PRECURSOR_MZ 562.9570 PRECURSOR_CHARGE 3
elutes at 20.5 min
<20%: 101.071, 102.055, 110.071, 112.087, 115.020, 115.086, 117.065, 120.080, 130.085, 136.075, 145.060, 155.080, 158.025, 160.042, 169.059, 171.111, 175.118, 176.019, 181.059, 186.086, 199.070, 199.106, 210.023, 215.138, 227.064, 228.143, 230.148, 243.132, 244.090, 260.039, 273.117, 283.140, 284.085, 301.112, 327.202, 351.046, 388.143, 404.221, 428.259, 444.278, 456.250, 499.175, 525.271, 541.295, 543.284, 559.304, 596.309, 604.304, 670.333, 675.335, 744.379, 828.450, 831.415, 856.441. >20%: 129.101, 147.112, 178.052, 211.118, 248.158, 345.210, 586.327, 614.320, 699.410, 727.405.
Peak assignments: 147.112 is y1 | 248.158 is y2 | 345.210 is y3 | 444.278 is y4 | 559.304 is y5 | 744.379 is y7 | 831.415 is y8 | 228.143 is b2 | 456.250 is b4 | 543.284 is b5 | 614.320 is b6 | 727.405 is b7 | 856.441 is b8 | 129.101 is y1-H2O | 130.085 is y1-NH3 | 230.148 is y2-H2O | 327.202 is y3-H2O | 541.295 is y5-H2O | 670.333 is y6-NH3 | 211.118 is b2-NH3 | 525.271 is b5-H2O | 596.309 is b6-H2O | 428.259 is a4 | 586.327 is a6 | 699.410 is a7 | 828.450 is a8 | 117.065 is int. SG-CO | 145.060 is int. SG | 171.111 is int. PT-CO | 186.086 is int. GQ | 199.106 is int. PT | 215.138 is int. LE-CO | 243.132 is int. LE | 244.090 is int. QD | 273.117 is int. SGQ | 301.112 is int. GQD | 388.143 is int. SGQD | 101.071 is immonium Q | 102.055 is immonium E | 112.087 is immonium R-NH3
Interpretation: ARVESALESGQDVPTK
P(correct): 99%
Elemental formula: C70H119N21O27 | Theoretical neutral mass: 1685.8584 Da | Error: -5.5 ppm | Matched intensity: 78% | Bonds covered: 12 of 15 | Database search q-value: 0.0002 | Protein match: DNA-directed RNA polymerase subunit beta (rpoB, Q9L0L0) | Taxon: Streptomyces coelicolor | Measured neutral mass: 1685.849 Da

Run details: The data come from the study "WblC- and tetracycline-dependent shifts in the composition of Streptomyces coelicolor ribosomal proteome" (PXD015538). organism=Streptomyces coelicolor A3(2). The study tests whether the antibiotic-responsive transcription factor WblC (WhiB7) changes the protein composition of ribosomes during tetracycline stress in Streptomyces coelicolor. 70S ribosome fractions from untreated wild type, tetracycline-treated wild type and tetracycline-treated ΔwblC cells were compared by label-free quantitative proteomics. The protease used was trypsin. Which instrument and fragmentation? Q Exactive and HCD.